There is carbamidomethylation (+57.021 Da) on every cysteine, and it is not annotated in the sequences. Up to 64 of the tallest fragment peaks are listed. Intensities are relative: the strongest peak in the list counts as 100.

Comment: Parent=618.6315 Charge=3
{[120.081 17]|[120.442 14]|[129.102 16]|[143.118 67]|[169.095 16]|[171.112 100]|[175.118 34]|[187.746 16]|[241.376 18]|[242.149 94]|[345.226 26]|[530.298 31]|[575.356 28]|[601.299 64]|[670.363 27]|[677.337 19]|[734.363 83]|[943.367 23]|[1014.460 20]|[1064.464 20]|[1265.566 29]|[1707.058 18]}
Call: GLAVFTSGGDSQGM(ox)NAAVR
Confidence in the match: 99%
Modified residues: oxidation on M14
Molecular formula: C76H124N24O28S
Monoisotopic mass: 1852.8738 Da
Bond coverage: 9 of 18
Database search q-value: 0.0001
Precursor neutral mass: 1852.873 Da
Order not fixed by the main ion series: G1-L2, V4-T6, S7-G9, D10-Q12, N15-A16, A17-V18
What each peak is:
| m/z | ion |
|---|---|
| 171.112 | b2 |
| 242.149 | b3 |
| 734.363 | y7 |
| 143.118 | a2 |
| 175.118 | y1 |
| 530.298 | y5 |
| 1265.566 | y13 |
| 670.363 | y7-CH4SO |
| 345.226 | y3 |
| 1064.464 | y10 |
| 677.337 | y6 |
| 120.081 | F immonium |

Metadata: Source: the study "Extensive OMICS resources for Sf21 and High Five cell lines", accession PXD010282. Organisms in this study: Spodoptera frugiperda and Trichoplusia ni. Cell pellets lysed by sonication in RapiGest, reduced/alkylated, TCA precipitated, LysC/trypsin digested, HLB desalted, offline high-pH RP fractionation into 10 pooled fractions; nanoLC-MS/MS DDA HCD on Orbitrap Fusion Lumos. Conditions of this sample: strain: High Five; material: cells; extract: tryptic peptides, high pH reversed-phase prefractionated; method: MaxQuant Andromeda peak list, HCD FTMS. Enzyme used for proteolysis: trypsin. Fragment peaks have been charge-reduced to 1+ wherever their charge could be determined.